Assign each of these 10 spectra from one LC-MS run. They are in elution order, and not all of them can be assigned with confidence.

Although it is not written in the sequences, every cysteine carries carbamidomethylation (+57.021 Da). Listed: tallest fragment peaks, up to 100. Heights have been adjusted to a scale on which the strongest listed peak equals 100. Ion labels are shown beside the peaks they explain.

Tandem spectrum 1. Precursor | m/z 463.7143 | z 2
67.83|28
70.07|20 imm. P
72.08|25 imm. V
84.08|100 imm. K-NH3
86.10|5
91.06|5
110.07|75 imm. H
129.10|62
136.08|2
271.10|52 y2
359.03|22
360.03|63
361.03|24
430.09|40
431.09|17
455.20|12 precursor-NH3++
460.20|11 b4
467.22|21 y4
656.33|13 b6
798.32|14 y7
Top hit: KSEDPVHD
Confidence: 90%
PTMs: none | Organism: Pseudomonas putida

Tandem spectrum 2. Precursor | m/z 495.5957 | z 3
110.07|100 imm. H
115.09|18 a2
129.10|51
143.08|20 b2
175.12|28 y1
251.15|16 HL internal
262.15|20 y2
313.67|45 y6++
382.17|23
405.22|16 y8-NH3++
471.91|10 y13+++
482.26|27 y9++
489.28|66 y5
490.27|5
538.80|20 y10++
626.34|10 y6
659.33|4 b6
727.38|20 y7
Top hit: AAEHLHVTHGAVSR
Confidence: 99%
PTMs: none | Organism: Pseudomonas putida

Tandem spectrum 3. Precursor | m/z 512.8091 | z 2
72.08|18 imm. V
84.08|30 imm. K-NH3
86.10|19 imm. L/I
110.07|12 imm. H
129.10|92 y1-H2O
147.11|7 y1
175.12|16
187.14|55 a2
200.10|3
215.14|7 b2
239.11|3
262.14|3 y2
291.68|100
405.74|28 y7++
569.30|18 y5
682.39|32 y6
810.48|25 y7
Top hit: TLKIVAHDK
Confidence: 99%
PTMs: none | Organism: Pseudomonas putida

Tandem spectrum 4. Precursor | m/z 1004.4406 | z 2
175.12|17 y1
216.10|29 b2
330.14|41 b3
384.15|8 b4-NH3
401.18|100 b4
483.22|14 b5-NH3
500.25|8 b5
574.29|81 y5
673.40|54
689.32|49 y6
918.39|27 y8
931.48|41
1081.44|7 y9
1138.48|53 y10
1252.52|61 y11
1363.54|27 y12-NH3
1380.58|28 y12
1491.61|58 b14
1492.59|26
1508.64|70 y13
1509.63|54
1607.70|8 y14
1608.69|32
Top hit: TNNAVQQNGYNDDGNEVR
Confidence: 99%
PTMs: none | Organism: Pseudomonas putida

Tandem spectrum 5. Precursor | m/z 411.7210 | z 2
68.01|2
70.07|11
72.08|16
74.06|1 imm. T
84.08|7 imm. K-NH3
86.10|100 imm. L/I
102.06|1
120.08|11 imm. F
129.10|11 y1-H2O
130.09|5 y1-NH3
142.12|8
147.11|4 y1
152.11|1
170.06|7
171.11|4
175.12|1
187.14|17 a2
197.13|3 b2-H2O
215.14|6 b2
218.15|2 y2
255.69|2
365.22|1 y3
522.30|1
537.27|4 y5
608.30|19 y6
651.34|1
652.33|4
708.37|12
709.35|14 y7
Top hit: LTAGDFAK
Confidence: 98%
PTMs: none | Organism: Pseudomonas putida

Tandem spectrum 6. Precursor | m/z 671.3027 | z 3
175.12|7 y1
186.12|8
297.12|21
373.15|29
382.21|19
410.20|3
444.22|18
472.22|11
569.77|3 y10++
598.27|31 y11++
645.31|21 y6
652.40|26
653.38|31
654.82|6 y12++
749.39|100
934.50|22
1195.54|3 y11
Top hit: ICDEWIGPVCHPAACAR
Confidence: 90%
PTMs: only the fixed ones | Organism: Pseudomonas putida

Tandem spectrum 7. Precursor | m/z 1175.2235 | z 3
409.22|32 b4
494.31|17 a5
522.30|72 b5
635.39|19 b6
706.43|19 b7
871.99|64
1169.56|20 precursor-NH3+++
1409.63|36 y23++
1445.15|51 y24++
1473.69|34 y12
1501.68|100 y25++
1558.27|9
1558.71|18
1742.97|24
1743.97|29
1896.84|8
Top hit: VATHILAYEDDSNVVFFEGNYTEYEADRKK
Confidence: 60%

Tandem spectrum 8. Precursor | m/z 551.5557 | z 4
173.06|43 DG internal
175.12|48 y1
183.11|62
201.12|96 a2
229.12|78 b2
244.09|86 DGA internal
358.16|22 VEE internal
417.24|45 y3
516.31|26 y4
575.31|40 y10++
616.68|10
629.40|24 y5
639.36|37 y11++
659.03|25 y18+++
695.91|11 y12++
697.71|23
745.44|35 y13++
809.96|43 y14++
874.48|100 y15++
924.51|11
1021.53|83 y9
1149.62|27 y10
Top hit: LDGAVEEVIKKGGYDLVLER
Confidence: 99%
PTMs: none | Organism: Pseudomonas putida

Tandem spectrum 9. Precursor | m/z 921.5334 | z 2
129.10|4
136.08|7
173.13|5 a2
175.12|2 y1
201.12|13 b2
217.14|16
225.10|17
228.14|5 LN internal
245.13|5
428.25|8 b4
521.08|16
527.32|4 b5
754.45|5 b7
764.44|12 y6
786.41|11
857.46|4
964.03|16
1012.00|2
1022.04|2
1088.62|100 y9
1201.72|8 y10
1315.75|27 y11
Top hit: TVLNVNIPNLPLEHIR
Confidence: 90%
PTMs: none | Organism: Pseudomonas putida

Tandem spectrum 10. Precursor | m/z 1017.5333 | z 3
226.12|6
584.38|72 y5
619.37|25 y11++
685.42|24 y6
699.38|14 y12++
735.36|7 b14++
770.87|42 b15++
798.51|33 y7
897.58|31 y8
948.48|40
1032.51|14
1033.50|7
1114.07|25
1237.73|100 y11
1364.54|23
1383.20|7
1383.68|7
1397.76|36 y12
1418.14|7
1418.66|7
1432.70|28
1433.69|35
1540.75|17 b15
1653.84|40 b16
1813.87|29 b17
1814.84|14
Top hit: VVGLETATSHVTCNAICPGWVLTPLVQK
Confidence: 90%
PTMs: only the fixed ones | Organism: Pseudomonas putida

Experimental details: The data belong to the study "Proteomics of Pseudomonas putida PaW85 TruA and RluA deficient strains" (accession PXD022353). The sample was obtained from Pseudomonas putida KT2440. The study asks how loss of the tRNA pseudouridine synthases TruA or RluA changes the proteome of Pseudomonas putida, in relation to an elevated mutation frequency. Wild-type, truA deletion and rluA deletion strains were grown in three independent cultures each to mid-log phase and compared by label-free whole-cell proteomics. Proteins were proteolysed with trypsin. The mass spectrometer was LTQ Orbitrap XL.